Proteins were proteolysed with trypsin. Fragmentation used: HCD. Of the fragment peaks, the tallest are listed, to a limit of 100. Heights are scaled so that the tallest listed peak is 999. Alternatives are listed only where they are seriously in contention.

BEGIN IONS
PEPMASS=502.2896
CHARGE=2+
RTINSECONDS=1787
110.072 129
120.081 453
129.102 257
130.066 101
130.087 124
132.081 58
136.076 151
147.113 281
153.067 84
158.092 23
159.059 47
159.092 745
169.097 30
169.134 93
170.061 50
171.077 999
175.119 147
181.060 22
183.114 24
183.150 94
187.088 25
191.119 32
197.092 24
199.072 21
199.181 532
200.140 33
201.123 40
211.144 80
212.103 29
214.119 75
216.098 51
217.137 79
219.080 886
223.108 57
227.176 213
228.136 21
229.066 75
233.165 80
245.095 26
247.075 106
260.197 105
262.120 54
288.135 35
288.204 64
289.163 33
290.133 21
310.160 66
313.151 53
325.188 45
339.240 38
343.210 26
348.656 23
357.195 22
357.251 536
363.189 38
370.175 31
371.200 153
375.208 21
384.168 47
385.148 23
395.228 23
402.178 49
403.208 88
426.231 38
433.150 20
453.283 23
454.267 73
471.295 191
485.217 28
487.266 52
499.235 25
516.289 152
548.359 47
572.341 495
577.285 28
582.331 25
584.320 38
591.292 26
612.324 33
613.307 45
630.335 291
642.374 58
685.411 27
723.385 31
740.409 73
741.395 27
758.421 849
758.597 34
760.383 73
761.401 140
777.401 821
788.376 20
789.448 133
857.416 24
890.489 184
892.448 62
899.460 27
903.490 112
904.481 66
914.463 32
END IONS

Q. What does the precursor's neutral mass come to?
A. M = (m/z − 1.00728) × 2 = 1002.565 Da.

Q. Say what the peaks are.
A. 777.401 = y6+ | 199.181 = a2+ | 120.081 = imm F | 630.335 = y5+ | 227.176 = b2+ | 890.489 = y7+ | 516.289 = y4+ | 175.119 = y1+ | 403.208 = y3+ | 760.383 = y6-NH3+ | 613.307 = y5-NH3+ | 289.163 = y2+ | 158.092 = y1-NH3+

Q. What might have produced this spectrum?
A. ILFNLNNR - 99%
Likely also present: DMWTNPLK, 2+, precursor 502.75. Ions: 147.113 = y1+ | 247.075 = b2+ | 260.197 = y2+ | 357.251 = y3+ | 471.295 = y4+ | 572.341 = y5+ | 758.421 = y6+